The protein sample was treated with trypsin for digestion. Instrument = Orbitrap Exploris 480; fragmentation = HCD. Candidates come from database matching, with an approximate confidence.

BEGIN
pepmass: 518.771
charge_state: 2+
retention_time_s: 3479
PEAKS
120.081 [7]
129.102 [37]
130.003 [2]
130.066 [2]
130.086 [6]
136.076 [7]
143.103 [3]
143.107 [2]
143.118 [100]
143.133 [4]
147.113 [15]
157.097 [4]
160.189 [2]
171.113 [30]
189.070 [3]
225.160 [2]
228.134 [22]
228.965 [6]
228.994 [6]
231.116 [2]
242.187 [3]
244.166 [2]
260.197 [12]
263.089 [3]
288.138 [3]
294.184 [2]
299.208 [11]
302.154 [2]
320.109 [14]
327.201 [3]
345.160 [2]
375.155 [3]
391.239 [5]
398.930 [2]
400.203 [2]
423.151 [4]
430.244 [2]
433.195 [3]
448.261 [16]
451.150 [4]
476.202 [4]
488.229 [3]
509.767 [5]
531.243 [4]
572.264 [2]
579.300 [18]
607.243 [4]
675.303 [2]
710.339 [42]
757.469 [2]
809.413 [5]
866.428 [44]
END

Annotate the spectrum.
143.12,a(2)+
866.43,y(8)+
710.34,y(6)+
129.10,y(1)-H2O+
171.11,b(2)+
228.13,b(3)+
579.30,y(5)+
448.26,y(4)+
147.11,y(1)+
320.11,internal MMG
260.20,y(2)+
299.21,a(4)+
130.09,y(1)-NH3+
809.41,y(7)+
391.24,y(3)+
509.77,parent-H2O++
157.10,internal GV
451.15,internal MMGM
433.20,internal MGML
288.14,internal GVM
263.09,internal MM
327.20,b(4)+
189.07,internal MG
242.19,y(2)-H2O+
302.15,internal GML
231.12,internal VM

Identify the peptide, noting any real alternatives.
GLGVMMGMLK
Conf.: 99%

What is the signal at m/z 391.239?
m/z 391.239 is identified as y(3)+, representing the last 3 residues (MLK), charge 1+.

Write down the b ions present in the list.
b2, b3 and b4.

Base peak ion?
Assignment for m/z 143.118: a(2)+, i.e. the first 2 residues (GL), charge 1+, minus CO.